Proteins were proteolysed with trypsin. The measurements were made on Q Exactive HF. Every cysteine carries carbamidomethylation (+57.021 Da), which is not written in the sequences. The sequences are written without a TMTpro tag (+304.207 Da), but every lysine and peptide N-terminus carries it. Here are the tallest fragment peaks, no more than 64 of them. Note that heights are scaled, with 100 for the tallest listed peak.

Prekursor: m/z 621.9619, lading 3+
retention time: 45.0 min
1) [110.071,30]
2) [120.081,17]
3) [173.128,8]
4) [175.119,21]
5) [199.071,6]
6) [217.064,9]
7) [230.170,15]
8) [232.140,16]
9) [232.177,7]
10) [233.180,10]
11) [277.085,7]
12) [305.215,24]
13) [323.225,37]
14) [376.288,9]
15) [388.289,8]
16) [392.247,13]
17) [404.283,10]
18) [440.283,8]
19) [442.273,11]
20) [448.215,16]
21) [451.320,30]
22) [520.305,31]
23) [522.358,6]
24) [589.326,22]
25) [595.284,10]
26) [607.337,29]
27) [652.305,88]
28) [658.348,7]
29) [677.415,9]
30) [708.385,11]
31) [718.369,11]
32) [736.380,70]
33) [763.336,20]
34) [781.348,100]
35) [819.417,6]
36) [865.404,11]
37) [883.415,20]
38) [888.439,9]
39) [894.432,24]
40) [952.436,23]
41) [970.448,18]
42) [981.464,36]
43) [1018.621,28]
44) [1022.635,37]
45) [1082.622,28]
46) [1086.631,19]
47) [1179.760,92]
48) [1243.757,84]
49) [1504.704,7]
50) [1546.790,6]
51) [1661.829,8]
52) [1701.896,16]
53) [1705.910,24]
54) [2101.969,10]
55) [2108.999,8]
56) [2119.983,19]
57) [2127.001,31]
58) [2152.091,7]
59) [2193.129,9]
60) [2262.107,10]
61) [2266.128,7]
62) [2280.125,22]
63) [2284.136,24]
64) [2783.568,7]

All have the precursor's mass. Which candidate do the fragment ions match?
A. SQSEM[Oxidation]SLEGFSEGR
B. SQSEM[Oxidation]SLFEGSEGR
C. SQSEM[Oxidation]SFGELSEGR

Chosen: A (SQSEM[Oxidation]SLEGFSEGR). Matched b and y ions per candidate: 14 for A, 12 for B and 11 for C.

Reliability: confident
Marked peaks: 781.348 y7 | 652.305 y6 | 736.380 b4 | 981.464 y9 | 520.305 b2 | 607.337 b3 | 305.215 tag ion | 894.432 y8 | 952.436 b6-H2O | 589.326 b3-H2O | 175.119 y1 | 883.415 b5 | 763.336 y7-H2O | 970.448 b6 | 120.081 F immonium | 232.140 y2 | 448.215 y4 | 392.247 b1 | 865.404 b5-H2O | 718.369 b4-H2O | 708.385 a4 | 595.284 y5 | 277.085 internal EM[Oxidation] | 819.417 b5-CH4SO